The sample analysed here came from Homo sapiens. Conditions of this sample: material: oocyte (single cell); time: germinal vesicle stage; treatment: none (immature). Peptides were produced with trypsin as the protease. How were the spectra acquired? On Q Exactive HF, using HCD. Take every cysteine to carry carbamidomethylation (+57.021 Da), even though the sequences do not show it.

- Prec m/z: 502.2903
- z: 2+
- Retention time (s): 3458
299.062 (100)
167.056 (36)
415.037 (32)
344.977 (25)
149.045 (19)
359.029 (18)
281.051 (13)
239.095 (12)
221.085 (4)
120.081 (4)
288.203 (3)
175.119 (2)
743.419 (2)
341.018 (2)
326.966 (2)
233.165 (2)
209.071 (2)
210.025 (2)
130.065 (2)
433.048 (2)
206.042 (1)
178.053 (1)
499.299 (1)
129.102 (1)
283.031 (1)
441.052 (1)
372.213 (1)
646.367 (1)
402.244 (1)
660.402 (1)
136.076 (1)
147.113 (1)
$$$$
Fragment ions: {"175.119": "y1+ +R", "499.299": "y4+ +LNP", "646.367": "y5+ +F", "743.419": "y6+ +P", "372.213": "y6++", "233.165": "a2+", "120.081": "F immonium"}
Peptide candidates:
#1 FIPFLNPR, 90%
Modified residues: none
Molecular formula: C50H74N12O10
Explained intensity: 5%
Cleavages seen: 4 of 7
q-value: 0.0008
Source protein: NACHT, LRR and PYD domains-containing protein 7 (NLRP7, Q8WX94)